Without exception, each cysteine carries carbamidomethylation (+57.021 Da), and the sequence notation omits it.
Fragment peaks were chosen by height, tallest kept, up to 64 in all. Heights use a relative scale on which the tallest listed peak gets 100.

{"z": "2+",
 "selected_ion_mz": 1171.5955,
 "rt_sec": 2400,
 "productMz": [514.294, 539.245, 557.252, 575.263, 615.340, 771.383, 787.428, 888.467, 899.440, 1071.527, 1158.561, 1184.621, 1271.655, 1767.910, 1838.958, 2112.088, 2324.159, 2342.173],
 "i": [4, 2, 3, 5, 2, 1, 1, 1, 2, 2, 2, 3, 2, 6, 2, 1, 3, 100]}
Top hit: ETATTAPVQTASPAQTTATPAAGAK
Est. probability: 90%
Monoisotopic mass: 2341.1761 Da
Explained intensity: 96%
Backbone bonds with an ion: 11 of 24
Organism: Escherichia coli
Measured neutral mass: 2341.176 Da
Order taken from the database: E1-T2, A3-T5, P7-V8, T10-A11, P13-Q15, T17-A18, P20-K25
What each peak is:
y6	514.29
b6-H2O	557.25
b6	575.26
y7	615.34
b8	771.38
y9	787.43
y10	888.47
b9	899.44
b11	1071.53
b12	1158.56
y13	1184.62
y14	1271.66
y19	1767.91
y20	1838.96
y23	2112.09
prec	2342.17

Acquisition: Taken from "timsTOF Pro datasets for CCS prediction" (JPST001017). The material is from Escherichia coli. The enzyme used for digestion was trypsin. Instrument used: timsTOF Pro.